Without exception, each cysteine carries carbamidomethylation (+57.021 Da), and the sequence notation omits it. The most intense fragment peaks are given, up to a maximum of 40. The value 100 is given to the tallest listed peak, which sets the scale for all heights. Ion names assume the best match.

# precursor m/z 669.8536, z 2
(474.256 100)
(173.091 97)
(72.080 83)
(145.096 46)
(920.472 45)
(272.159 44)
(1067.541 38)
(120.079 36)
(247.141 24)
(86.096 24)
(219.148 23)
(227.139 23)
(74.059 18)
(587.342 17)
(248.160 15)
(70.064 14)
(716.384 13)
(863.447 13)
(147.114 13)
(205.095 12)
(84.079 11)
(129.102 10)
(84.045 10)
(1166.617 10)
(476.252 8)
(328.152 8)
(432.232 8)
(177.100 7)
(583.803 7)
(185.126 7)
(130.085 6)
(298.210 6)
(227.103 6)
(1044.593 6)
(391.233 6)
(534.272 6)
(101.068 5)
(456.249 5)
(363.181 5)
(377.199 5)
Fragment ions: 147.114 y1; 248.160 y2; 377.199 y3; 474.256 y4; 587.342 y5; 716.384 y6; 863.447 y7; 432.232 y7++; 920.472 y8; 1067.541 y9; 534.272 y9++; 1166.617 y10; 583.803 y10++; 173.091 b2; 272.159 b3; 476.252 b5; 129.102 y1-H2O; 130.085 y1-NH3; 456.249 y4-H2O; 74.059 a1; 145.096 a2; 177.100 internal-FG-CO; 205.095 internal-FG; 227.103 internal-PE; 328.152 internal-PET; 70.064 imm P; 72.080 imm V; 84.045 imm E-H2O; 84.079 imm K-NH3; 86.096 imm L/I; 120.079 imm F
Rank 1: TAVFGFEIPETK
Probability correct: 99%
Competing matches: none in contention
Chemical formula: C63H95N13O19
Mass error: +4.4 ppm
Intensity explained: 87%
Bond coverage: 10 of 11
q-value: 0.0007
Order not fixed by the main ion series: T1-A2

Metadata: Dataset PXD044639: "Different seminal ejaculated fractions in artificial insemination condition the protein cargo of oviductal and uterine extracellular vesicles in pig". The sample was sourced from Sus scrofa domesticus. Sample details: strain: Large White x Landrace crossbred sows; time: day 6 after onset of estrus or insemination; method: Agilent 6550 Q-TOF, reversed-phase C18, positive ESI, auto MS/MS. Digestion was done with trypsin. Precursor fragmentation: CID.